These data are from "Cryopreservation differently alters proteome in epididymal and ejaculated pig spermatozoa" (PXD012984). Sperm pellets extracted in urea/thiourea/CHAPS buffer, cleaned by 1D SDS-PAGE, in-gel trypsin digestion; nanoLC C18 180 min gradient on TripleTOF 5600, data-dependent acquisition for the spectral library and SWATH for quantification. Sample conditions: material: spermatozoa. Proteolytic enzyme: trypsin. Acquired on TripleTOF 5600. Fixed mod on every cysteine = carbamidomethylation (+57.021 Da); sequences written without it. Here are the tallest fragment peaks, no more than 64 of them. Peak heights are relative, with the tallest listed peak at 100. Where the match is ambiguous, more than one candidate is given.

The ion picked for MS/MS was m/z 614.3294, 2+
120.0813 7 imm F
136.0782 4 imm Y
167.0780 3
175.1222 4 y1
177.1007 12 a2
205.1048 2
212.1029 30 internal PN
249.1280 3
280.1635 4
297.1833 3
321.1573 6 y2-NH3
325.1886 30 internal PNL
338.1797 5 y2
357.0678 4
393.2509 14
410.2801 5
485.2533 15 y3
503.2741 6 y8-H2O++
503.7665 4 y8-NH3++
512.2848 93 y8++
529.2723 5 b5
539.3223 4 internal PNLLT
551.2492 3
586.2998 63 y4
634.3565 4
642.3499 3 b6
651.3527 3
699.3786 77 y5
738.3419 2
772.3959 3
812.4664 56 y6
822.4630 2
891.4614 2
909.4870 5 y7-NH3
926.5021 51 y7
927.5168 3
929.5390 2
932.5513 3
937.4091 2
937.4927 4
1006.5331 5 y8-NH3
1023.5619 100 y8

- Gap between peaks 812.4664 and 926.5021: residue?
  Spacing 114.0357 -> asparagine (N), residue mass 114.0429.

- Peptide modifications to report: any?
  No, none to report.

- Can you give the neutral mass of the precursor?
  The calculation (m/z − 1.00728) × 2 returns 1226.644 Da.

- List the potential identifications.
  GFPNLLTFYR
How sure: very high
Next best: none

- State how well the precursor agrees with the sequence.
  That is an error of -0.4 ppm, since the calculated m/z is 614.3297.

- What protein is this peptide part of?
  Spermatogenesis associated 3 (SPATA3, D5K8A4), residues 166 to 175.

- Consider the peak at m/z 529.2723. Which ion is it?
  The ion b5 accounts for m/z 529.2723: the first 5 residues (GFPNL), charge 1+.

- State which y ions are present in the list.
  y1, y2, y3, y4, y5, y6, y7 and y8.